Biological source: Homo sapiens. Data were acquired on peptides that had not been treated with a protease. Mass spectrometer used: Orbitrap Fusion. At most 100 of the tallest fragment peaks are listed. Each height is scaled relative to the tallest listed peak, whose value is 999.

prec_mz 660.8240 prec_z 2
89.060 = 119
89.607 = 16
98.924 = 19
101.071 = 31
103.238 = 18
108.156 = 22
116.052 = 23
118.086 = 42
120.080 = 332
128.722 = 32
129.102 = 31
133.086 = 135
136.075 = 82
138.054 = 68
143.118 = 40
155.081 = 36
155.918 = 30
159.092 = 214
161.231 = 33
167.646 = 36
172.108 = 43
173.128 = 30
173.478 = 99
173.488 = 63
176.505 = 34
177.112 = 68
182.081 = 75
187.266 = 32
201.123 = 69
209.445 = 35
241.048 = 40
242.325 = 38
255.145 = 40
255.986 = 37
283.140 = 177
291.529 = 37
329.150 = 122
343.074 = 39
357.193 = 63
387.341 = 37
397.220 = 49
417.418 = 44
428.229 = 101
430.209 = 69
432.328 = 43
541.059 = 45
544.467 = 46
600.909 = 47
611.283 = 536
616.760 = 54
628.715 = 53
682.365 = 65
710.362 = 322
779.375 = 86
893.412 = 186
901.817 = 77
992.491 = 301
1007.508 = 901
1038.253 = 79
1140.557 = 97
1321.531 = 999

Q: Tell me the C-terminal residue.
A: Y, that is, tyrosine.

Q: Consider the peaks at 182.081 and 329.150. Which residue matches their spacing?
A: A gap of 147.069 fits phenylalanine (F), residue mass 147.068.

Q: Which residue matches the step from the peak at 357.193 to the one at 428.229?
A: The gap amounts to 71.036; the matching residue is alanine (A) at residue mass 71.037.

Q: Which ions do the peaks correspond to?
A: y1 +Y (182.08), y2 +F (329.15), y5 +PGQ (611.28), y7 +PA (779.38), y9 +GG (893.41), b3 +GLW (357.19), b4 +A (428.23), b8 (710.36), b11 +PGQ (992.49), a2 (143.12), a8 (682.37), PGQ internal (283.14), PGQF internal (430.21), imm Q (101.07), imm F (120.08), imm Y (136.08), imm W (159.09)

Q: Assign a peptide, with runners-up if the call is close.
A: GLWAGGPAPGQFY
Estimated probability: 0.99
Alternative assignments: none

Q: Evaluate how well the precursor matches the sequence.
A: The computed m/z is 660.8222; the error is therefore +2.7 ppm.

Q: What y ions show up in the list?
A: y1, y2, y5, y7 and y9.

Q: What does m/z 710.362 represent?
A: The peak at m/z 710.362 belongs to b8, i.e. the first 8 residues (GLWAGGPA), charge 1+.

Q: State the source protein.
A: Proteasome subunit beta type-4 (PSMB4, P28070), residues 10 to 22.